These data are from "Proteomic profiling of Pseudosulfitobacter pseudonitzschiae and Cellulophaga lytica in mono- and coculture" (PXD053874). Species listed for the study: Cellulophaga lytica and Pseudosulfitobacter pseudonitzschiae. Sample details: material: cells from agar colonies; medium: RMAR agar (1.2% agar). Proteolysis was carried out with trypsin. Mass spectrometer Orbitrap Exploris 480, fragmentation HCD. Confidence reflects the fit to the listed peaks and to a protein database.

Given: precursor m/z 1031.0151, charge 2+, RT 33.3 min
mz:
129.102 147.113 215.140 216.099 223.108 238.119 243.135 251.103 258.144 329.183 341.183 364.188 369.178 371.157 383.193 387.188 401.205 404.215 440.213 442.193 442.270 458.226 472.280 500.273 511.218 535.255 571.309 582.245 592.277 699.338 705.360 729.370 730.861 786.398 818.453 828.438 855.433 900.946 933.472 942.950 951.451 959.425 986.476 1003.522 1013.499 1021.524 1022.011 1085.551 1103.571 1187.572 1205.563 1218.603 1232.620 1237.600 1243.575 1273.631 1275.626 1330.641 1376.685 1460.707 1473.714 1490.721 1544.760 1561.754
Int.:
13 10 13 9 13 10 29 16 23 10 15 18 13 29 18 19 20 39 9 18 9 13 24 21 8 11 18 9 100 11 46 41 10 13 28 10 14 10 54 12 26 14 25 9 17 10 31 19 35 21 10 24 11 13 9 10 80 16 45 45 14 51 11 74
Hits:
* IETGVANTGDAVDIIGMGAEK (confidence 99%)
Mods: none
Mass error: +2.9 ppm
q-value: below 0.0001
Protein match: Elongation factor Tu (tuf, F0RA37)
Species: Cellulophaga lytica
Order not shown by the fragments: I1-E2, T3-G4, A11-V12, G18-E20
Assigned peaks: {"y1": 147.113, "y4": 404.215, "y5": 535.255, "y6": 592.277, "y7": 705.360, "y8": 818.453, "y9": 933.472, "y11": 1103.571, "y12": 1218.603, "y13": 1275.626, "y14": 1376.685, "y15": 1490.721, "y16": 1561.754, "b2": 243.135, "b4": 401.205, "b5": 500.273, "b6": 571.309, "b8": 786.398, "b13": 1243.575, "y1-H2O": 129.102, "y2-H2O": 258.144, "y3-H2O": 329.183, "y4-NH3": 387.188, "y19-H2O^2+": 900.946, "b4-H2O": 383.193, "a2": 215.140, "a5": 472.280, "precursor-H2O^2+": 1022.011, "internal NT": 216.099}